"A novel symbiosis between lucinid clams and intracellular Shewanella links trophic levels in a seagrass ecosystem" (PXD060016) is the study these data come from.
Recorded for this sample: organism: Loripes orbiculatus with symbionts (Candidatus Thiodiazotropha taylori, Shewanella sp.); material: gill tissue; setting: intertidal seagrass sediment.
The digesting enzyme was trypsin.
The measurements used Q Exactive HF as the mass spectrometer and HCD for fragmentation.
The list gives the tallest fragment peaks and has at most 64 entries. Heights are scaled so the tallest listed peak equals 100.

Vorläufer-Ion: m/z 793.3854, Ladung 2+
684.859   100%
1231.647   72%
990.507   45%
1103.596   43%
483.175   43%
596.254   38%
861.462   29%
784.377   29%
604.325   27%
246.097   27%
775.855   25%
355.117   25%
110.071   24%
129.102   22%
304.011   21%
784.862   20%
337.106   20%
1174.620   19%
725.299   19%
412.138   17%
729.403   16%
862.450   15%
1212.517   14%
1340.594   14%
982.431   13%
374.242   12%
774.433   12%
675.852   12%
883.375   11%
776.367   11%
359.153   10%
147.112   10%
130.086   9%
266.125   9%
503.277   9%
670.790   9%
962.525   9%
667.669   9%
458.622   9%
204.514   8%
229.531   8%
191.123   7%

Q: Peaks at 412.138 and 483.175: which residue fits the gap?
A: Observed 71.037, residue mass 71.037, matched to alanine (A).

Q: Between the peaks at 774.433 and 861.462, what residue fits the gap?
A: A gap of 87.029 fits serine (S), residue mass 87.032.

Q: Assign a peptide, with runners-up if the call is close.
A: GC(+57.02)HGAIESAVTEQVK
Match confidence: 99%
Other candidates: none in contention

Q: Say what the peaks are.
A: 110.071 = Imm-H, 129.102 = y1-H2O, 130.086 = y1-NH3, 147.112 = y1, 266.125 = internal HGA, 337.106 = b3-H2O, 355.117 = b3, 359.153 = internal TEQ, 374.242 = y3, 412.138 = b4, 483.175 = b5, 503.277 = y4, 596.254 = b6, 604.325 = y5, 670.790 = b13++, 675.852 = y13-H2O++, 684.859 = y13++, 725.299 = b7, 774.433 = y7, 784.377 = prec-H2O++, 784.862 = prec-NH3++, 861.462 = y8, 883.375 = b9, 982.431 = b10, 990.507 = y9, 1103.596 = y10, 1174.620 = y11, 1212.517 = b12, 1231.647 = y12, 1340.594 = b13